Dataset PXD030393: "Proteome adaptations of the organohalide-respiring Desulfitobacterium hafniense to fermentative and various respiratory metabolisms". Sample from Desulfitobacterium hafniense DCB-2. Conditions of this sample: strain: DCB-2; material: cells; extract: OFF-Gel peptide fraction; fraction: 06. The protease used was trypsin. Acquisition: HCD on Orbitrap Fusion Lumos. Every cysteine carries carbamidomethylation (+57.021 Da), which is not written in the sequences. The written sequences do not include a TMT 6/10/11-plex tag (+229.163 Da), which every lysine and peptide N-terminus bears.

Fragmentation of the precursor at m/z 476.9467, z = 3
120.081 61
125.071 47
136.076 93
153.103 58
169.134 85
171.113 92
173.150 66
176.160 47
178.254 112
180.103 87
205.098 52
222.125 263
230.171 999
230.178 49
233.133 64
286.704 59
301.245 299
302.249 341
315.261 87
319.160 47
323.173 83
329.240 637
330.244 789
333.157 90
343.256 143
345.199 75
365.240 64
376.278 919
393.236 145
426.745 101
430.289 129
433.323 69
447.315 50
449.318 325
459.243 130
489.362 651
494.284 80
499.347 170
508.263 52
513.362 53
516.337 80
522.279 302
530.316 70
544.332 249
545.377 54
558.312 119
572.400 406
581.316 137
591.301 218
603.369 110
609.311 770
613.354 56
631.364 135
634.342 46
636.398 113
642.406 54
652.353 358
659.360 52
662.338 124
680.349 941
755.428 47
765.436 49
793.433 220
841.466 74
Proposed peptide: YESAIM[+15.9949]IK
Confidence: very strong
Molecular formula: C59[13C]8H111N11[15N]2O18S
Precursor mass error: +5.8 ppm
Intensity explained: 53%
Bond coverage: 7 of 7
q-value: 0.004
Organism: Desulfitobacterium hafniense
Order not shown by the fragments: none
Fragment ions:
376.278  y1
489.362  y2
636.398  y3
393.236  b1
522.279  b2
609.311  b3
680.349  b4
793.433  b5
572.400  y3-CH4SO
591.301  b3-H2O
662.338  b4-H2O
365.240  a1
494.284  a2
581.316  a3
652.353  a4
765.436  a5
136.076  immonium Y
230.171  tag ion